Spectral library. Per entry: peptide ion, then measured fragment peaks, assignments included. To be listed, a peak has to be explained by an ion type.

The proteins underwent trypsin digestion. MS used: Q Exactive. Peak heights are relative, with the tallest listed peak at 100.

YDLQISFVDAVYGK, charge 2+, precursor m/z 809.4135
101.071, 24 (imm. Q)
120.081, 40 (imm. F)
129.102, 30 (y1-18)
130.086, 18 (y1-17)
136.076, 100 (imm. Y)
147.113, 23 (y1)
186.123, 7 (y2-18)
204.135, 30 (y2)
251.102, 28 (a2)
279.098, 95 (b2)
286.140, 20 (int VDA)
357.178, 24 (int DLQ)
362.170, 7 (int FVD)
367.197, 84 (y3)
374.173, 4 (b3-18)
392.179, 35 (b3)
433.210, 8 (int FVDA)
449.203, 9 (int SFVD)
466.267, 18 (y4)
502.229, 22 (b4-18)
520.241, 39 (b4)
537.301, 19 (y5)
605.328, 5 (a5)
633.324, 6 (b5)
652.330, 10 (y6)
751.395, 10 (y7)
985.491, 49 (y9)
1098.572, 24 (y10)
Certainty: very strong, 99%

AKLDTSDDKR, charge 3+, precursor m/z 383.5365
143.598, 22 (y2-17^2)
175.120, 41 (y1)
183.113, 7 (b2-17)
189.087, 8 (int TS)
201.125, 9 (int LD-28)
209.624, 15 (y3^2)
229.118, 10 (int LD)
303.215, 100 (y2)
361.175, 15 (y6^2)
533.271, 14 (y4)
620.305, 14 (y5)
721.342, 30 (y6)
836.375, 42 (y7)
Certainty: very strong, 98%

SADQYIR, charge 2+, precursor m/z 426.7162
101.071, 17 (imm. Q)
112.087, 8 (imm. R-17)
131.082, 100 (a2)
136.076, 61 (imm. Y)
159.077, 31 (b2)
175.120, 73 (y1)
271.177, 8 (y2-17)
288.204, 15 (y2)
407.156, 2 (int DQY)
434.239, 3 (y3-17)
451.267, 24 (y3)
561.319, 2 (y4-18)
562.300, 16 (y4-17)
579.328, 35 (y4)
694.353, 36 (y5)
765.393, 2 (y6)
Certainty: very strong, 99%